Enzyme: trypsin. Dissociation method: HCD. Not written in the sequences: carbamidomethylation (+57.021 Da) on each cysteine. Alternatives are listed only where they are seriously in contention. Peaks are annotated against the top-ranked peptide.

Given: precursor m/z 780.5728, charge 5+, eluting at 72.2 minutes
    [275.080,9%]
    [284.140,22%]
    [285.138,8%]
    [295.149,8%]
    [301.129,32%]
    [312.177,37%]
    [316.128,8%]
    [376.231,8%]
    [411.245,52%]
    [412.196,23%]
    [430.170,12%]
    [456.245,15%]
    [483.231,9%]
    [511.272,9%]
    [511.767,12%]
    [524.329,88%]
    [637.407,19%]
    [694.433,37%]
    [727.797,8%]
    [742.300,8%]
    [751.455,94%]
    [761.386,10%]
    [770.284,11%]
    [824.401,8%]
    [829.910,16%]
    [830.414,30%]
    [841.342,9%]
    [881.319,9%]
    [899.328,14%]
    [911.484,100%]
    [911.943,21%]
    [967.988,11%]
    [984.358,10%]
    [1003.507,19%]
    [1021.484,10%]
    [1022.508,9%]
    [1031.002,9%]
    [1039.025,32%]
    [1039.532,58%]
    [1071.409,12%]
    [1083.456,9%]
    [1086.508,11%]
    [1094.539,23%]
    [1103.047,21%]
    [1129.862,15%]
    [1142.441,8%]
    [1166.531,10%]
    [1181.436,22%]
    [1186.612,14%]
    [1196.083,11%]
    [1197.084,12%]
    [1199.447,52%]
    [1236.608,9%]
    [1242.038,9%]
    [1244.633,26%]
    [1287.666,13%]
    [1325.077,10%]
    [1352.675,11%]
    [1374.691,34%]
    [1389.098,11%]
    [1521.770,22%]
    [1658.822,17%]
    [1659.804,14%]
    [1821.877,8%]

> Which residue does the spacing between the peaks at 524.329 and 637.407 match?
Gap 113.078: leucine or isoleucine (L/I), residue mass 113.084.

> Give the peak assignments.
312.177	y2 +HR
411.245	y3 +V
524.329	y4 +L
637.407	y5 +I
694.433	y6 +G
751.455	y7 +G
376.231	y7^2+
911.484	y8 +C
456.245	y8^2+
1039.532	y9 +Q
1186.612	y10 +F
1287.666	y11 +T
1374.691	y12 +S
1521.770	y13 +F
761.386	y13^2+
1658.822	y14 +H
829.910	y14^2+
1821.877	y15 +Y
967.988	y16^2+ +L
1003.507	y17^2+ +A
1039.025	y18^2+ +A
1103.047	y19^2+ +Q
1196.083	y20^2+ +W
1244.633	y21^2+ +P
1086.508	y27^3+
295.149	y2-NH3
1022.508	y9-NH3
511.767	y9-NH3^2+
1094.539	y19-NH3^2+
275.080	int(CGG)
284.140	int(PW)
301.129	int(YH)
316.128	int(WE)
412.196	int(QPW)
430.170	int(GGWE)
483.231	int(PWQA)
830.414	y14^2+ isotope

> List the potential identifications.
IVGGWECEQHSQPWQAALYHFSTFQCGGILVHR
Confidence in the match: 0.99

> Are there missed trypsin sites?
No, none.

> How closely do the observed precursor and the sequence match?
m/z calculated: 780.5724. Resulting error: +0.5 ppm.

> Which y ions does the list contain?
y2, y3, y4, y5, y6, y7, y8, y9, y10, y11, y12, y13, y14, y15, y16, y17, y18, y19, y20, y21 and y27.